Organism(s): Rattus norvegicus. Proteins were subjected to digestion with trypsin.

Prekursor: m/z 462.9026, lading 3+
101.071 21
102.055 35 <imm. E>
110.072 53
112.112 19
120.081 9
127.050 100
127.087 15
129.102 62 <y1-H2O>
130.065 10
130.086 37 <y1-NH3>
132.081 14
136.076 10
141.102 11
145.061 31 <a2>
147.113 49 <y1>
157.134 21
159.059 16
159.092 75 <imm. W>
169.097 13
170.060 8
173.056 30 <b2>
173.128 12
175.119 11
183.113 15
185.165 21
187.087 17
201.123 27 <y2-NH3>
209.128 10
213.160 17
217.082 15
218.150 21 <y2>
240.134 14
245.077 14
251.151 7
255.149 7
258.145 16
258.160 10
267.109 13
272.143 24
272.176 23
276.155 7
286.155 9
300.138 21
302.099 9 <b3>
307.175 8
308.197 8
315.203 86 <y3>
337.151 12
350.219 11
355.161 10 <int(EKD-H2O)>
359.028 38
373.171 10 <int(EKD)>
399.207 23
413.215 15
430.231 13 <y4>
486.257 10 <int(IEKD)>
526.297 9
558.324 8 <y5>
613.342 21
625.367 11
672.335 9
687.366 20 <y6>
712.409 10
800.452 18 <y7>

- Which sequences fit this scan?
  GDEVWIEKDPAK
Match probability: 99%

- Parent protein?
  Complement C1q subcomponent subunit A (C1qa, P31720), residues 212 to 223.

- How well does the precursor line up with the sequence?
  A theoretical m/z of 462.9015 puts the error at +2.4 ppm.

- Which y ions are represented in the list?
  y1, y2, y3, y4, y5, y6 and y7.

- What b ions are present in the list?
  b2 and b3.